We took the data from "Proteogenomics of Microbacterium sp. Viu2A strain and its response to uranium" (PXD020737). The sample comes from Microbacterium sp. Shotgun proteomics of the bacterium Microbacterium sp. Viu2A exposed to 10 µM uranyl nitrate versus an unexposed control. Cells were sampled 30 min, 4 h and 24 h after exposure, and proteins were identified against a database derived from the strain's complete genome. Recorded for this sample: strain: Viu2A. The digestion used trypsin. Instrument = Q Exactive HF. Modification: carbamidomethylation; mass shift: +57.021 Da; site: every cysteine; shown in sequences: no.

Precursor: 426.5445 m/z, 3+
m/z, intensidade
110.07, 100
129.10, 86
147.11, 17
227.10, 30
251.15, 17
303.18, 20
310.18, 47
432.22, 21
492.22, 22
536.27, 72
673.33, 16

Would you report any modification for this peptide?
Yes, the peptide has oxidation on M1.

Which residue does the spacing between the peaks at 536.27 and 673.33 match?
The residue mass of histidine (H) is 137.06, which matches the gap of 137.06.

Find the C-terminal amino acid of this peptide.
Lysine (K).

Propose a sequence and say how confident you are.
M[Oxidation]KTDIHPEYK
How sure: 99%

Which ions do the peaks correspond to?
110.07 [H immonium] | 129.10 [y1-H2O] | 536.27 [y4] | 310.18 [y2] | 227.10 [internal-PE] | 492.22 [b4] | 251.15 [internal-IH] | 147.11 [y1] | 673.33 [y5]

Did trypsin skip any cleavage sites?
1; cleavage was missed after K2.

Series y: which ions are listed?
y1, y2, y4 and y5.

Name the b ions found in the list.
b4.